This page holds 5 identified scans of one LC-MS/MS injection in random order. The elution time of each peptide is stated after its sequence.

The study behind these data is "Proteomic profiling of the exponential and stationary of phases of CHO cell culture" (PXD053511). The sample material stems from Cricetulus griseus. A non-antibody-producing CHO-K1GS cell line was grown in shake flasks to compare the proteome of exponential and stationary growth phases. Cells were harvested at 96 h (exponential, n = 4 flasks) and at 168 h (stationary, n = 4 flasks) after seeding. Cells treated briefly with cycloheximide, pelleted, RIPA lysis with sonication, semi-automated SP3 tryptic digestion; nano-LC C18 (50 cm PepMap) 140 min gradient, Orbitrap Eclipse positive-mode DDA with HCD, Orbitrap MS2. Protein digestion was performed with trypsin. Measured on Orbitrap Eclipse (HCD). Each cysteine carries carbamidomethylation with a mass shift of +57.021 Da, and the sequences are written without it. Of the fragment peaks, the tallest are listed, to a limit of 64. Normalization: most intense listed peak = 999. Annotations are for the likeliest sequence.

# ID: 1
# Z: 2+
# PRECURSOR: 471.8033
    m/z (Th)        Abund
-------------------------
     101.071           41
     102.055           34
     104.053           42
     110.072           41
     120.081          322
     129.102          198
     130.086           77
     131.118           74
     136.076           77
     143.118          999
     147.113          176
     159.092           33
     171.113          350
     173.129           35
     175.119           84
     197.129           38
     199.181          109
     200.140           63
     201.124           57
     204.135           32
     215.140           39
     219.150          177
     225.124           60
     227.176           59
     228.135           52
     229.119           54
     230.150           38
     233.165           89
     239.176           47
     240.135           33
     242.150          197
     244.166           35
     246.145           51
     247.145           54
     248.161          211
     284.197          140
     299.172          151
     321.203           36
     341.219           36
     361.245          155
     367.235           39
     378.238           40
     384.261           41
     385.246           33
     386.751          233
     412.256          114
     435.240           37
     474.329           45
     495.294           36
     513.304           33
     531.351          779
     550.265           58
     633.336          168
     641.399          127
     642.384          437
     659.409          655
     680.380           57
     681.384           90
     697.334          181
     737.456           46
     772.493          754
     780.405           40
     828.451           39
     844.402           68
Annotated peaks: y1 +K 147.113, y2 +T 248.161, y3 +L 361.245, y4 +L 474.329, y5 +G 531.351, y6 +Q 659.409, y7 +I 772.493, y7++ 386.751, b2 +GI 171.113, b3 +I 284.197, b4 +Q 412.256, y1-H2O 129.102, y1-NH3 130.086, y2-H2O 230.150, y6-H2O 641.399, y6-NH3 642.384, y6-H2O++ 321.203, y7-NH3++ 378.238, a2 143.118, a4 384.261, internal LT-H2O 197.129, internal II-CO 199.181, internal LT 215.140, internal II 227.176, internal IQ 242.150, internal IQG 299.172, internal GLLT 385.246, imm(Q) 101.071
Rank 1: GIIQGLLTK
Reliability: 0.99
RT (min): 66.3

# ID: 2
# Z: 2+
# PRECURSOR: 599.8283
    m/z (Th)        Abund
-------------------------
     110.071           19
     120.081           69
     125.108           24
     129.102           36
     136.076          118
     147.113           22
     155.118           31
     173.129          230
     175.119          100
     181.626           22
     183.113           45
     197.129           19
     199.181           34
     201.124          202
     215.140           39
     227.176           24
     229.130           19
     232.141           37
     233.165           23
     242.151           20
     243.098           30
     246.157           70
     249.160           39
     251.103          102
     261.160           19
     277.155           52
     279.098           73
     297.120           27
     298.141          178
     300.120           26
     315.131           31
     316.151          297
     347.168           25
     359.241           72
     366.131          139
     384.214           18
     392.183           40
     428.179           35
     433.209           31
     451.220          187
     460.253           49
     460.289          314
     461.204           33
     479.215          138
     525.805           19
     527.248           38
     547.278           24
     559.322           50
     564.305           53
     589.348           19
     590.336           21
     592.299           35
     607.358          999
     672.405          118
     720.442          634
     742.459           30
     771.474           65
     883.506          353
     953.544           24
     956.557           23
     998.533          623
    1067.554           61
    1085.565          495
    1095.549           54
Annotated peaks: y1 +R 175.119, y2 +A 246.157, y3 +I 359.241, y4 +T 460.289, y5 +F 607.358, y6 +L 720.442, y7 +Y 883.506, y8 +D 998.533, y9 +S 1085.565, b2 +LS 201.124, b3 +D 316.151, b4 +Y 479.215, b5 +L 592.299, y2-NH3 229.130, y5-H2O 589.348, y5-NH3 590.336, y9-H2O 1067.554, b2-H2O 183.113, b3-H2O 298.141, b4-H2O 461.204, a2 173.129, a4 451.220, a5 564.305, internal TI-H2O 197.129, internal TI 215.140, internal LF-CO 233.165, internal YL-CO 249.160, internal DY-CO 251.103, internal LF 261.160, internal YL 277.155, internal DY 279.098, internal SDY 366.131, internal DYL 392.183, imm(F) 120.081, imm(Y) 136.076
Rank 1: LSDYLFTIAR
Reliability: 0.99
RT (min): 79.8

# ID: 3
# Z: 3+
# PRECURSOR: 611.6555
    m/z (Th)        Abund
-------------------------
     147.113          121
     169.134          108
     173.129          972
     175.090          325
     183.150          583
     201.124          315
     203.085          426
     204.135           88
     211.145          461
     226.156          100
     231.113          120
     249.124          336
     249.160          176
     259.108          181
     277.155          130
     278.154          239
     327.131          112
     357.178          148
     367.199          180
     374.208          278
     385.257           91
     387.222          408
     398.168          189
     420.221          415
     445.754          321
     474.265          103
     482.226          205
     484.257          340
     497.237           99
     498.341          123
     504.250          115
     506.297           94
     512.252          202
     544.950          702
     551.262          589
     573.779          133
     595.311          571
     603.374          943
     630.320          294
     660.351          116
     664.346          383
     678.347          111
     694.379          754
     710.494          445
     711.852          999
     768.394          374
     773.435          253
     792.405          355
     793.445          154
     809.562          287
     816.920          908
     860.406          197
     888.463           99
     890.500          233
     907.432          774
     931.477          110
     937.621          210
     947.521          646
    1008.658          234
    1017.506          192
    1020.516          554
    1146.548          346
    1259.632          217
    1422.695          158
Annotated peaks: y1 +K 147.113, y2 +M 278.154, y4 +PE 504.250, y5 +R 660.351, y6 +I 773.435, y6++ 387.222, y7 +D 888.463, y8 +E 1017.506, y9 +E 1146.548, y9++ 573.779, y10 +L 1259.632, y10++ 630.320, y11 +Y 1422.695, y11++ 711.852, y12++ +L 768.394, y13++ +P 816.920, y13+++ 544.950, b2 +TV 201.124, a2 173.129, internal PLY 374.208
Rank 1: TVPLYLEEDIRPEMK
Reliability: 0.99
Another precursor seems to contribute: AMLDQLMGTSR, charge 2, m/z 611.80; its peaks: b2 203.085, y4 420.221, y5 551.262, y6 664.346, y7 792.405, b8 860.406, y8 907.432, y9 1020.516
RT (min): 69.6

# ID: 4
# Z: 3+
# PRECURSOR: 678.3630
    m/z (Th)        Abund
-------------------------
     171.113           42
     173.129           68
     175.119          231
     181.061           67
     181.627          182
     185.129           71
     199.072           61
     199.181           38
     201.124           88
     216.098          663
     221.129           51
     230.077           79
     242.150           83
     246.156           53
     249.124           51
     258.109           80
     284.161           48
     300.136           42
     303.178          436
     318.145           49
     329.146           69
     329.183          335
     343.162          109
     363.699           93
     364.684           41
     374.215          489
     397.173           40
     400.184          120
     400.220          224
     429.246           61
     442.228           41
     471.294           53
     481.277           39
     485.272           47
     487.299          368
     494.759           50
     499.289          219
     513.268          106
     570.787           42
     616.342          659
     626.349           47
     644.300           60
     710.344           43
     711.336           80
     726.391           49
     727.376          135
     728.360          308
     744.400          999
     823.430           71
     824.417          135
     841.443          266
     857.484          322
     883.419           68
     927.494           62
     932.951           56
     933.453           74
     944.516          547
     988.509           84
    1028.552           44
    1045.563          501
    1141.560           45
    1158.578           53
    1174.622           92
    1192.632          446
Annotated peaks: y1 +R 175.119, y2 +A 246.156, y3 +G 303.178, y4 +A 374.215, y5 +I 487.299, y6 +E 616.342, y7 +Q 744.400, y8 +L 857.484, y8++ 429.246, y9 +S 944.516, y10 +T 1045.563, y11 +F 1192.632, b2 +SQ 216.098, b3 +L 329.183, b4 +A 400.220, b5 +V 499.289, b7 +ND 728.360, b8 +I 841.443, b9 +F 988.509, y7-H2O 726.391, y7-NH3 727.376, y7-H2O++ 363.699, y9-NH3 927.494, y11-H2O 1174.622, b2-NH3 199.072, b5-H2O 481.277, b7-H2O 710.344, b7-NH3 711.336, b8-H2O 823.430, b8-NH3 824.417, b11-H2O 1158.578, a5 471.294, internal AV 171.113, internal SL-CO 173.129, internal LA 185.129, internal SL 201.124, internal FT-CO 221.129, internal ND 230.077, internal QL 242.150, internal FT 249.124, internal QE 258.109, internal VND 329.146, internal NDI 343.162, internal AVND 400.184, internal VNDI 442.228
Rank 1: SQLAVNDIFTSLQEIAGAR
Reliability: 0.99
RT (min): 114.8

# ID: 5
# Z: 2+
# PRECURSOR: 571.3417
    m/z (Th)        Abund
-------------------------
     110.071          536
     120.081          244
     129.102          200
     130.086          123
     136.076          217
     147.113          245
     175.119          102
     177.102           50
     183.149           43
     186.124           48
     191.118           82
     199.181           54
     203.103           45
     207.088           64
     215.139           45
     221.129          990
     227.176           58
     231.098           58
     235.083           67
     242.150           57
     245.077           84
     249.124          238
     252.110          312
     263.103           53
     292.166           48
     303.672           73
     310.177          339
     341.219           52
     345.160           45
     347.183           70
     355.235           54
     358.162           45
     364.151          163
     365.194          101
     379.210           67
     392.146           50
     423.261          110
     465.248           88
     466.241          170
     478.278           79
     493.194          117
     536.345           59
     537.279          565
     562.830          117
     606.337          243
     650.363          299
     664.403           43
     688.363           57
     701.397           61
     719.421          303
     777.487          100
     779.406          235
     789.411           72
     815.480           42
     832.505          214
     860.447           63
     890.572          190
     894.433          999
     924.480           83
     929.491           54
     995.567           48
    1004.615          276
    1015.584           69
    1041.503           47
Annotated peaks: y1 +K 147.113, y2 +Y 310.177, y3 +L 423.261, y4 +I 536.345, y5 +Q 664.403, y6 +L 777.487, y7 +L 890.572, y8 +N 1004.615, b2 +HN 252.110, b3 +L 365.194, b4 +L 478.278, b5 +Q 606.337, b5++ 303.672, b6 +I 719.421, b7 +L 832.505, b8 +Y 995.567, y1-H2O 129.102, y1-NH3 130.086, y2-H2O 292.166, b2-NH3 235.083, b3-H2O 347.183, b7-NH3 815.480, prec-NH3++ 562.830, internal NLL 341.219, internal LLQ 355.235, imm(H) 110.071, imm(Y) 136.076
Rank 1: HNLLQILYK
Reliability: 0.99
Another precursor seems to contribute: TFDEIASGFR, charge 2, m/z 571.78; its peaks: y1 175.119, b2 249.124, b3 364.151, y3 379.210, y4 466.241, b4 493.194, y5 537.279, y6 650.363, y7 779.406, y8 894.433, y9 1041.503
RT (min): 63.9